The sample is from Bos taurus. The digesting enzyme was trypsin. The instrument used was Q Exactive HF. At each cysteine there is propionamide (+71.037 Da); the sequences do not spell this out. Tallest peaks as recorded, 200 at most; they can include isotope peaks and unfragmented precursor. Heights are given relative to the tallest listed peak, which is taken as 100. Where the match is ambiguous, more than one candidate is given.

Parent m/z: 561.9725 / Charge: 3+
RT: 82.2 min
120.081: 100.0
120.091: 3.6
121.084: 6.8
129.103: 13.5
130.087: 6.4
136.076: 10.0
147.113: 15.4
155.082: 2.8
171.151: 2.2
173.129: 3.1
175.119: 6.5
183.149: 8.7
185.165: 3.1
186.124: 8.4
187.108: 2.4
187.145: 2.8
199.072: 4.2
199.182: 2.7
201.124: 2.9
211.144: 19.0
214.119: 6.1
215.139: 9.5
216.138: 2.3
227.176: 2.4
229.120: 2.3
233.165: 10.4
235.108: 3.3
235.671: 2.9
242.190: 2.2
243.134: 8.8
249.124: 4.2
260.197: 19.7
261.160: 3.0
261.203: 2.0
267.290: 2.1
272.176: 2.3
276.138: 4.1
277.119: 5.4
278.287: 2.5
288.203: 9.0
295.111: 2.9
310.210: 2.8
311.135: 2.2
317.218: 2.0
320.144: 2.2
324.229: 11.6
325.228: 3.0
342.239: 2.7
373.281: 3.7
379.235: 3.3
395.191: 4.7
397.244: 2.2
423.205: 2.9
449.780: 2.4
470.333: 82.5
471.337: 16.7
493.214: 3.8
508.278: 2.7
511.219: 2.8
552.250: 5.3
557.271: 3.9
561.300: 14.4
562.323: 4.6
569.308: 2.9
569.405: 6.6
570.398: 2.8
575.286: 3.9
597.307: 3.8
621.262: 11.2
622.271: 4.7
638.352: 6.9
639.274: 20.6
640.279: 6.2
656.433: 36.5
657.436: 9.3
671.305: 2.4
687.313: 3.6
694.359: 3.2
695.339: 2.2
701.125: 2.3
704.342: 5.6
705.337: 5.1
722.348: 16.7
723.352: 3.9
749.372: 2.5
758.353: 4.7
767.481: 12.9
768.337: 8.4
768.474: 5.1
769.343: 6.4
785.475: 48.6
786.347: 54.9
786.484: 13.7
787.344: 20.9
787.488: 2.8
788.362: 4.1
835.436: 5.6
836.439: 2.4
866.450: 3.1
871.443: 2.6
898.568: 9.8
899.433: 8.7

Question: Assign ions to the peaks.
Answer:
ion	m/z
y1	147.11
y2	260.20
y3	373.28
y3++	187.15
y4	470.33
y4++	235.67
y5	569.41
y6	656.43
y7	785.48
y8	898.57
y8++	449.78
b2	276.14
b3	423.21
b4	552.25
b5	639.27
b5++	320.14
b6	786.35
b7	899.43
y1-H2O	129.10
y1-NH3	130.09
b5-CH4SO	575.29
b5-H2O	621.26
b5-H2O++	311.14
b6-CH4SO	722.35
b6-H2O	768.34
b7-CH4SO	835.44
b12-NH3++	704.34
a6	758.35
a7	871.44
PL-CO internal	183.15
SV internal	187.11
LL-CO internal	199.18
PL internal	211.14
IE-CO internal	215.14
LL internal	227.18
FI-CO internal	233.17
SF internal	235.11
IE internal	243.13
FE-CO internal	249.12
FI internal	261.16
FE internal	277.12
M[Oxidation]F internal	295.11
VPL internal	310.21
PLL internal	324.23
SVPL internal	397.24
FESF internal	511.22
Imm-F	120.08
Imm-F 13C	121.08
y2 13C	261.20
y4 13C	471.34
b5-H2O 13C	622.27
b5 13C	640.28
y6 13C	657.44
b6-CH4SO 13C	723.35
b6-H2O 13C	769.34
y7 13C	786.48
b6 13C	787.34
y7 13C2	787.49
b7-CH4SO 13C	836.44

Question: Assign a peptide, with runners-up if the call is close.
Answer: KM[Oxidation]FESFIESVPLLK (very strong, 99%)

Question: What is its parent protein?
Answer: cAMP-dependent protein kinase type II-alpha regulatory subunit (PRKAR2A, P00515), residues 247 to 260.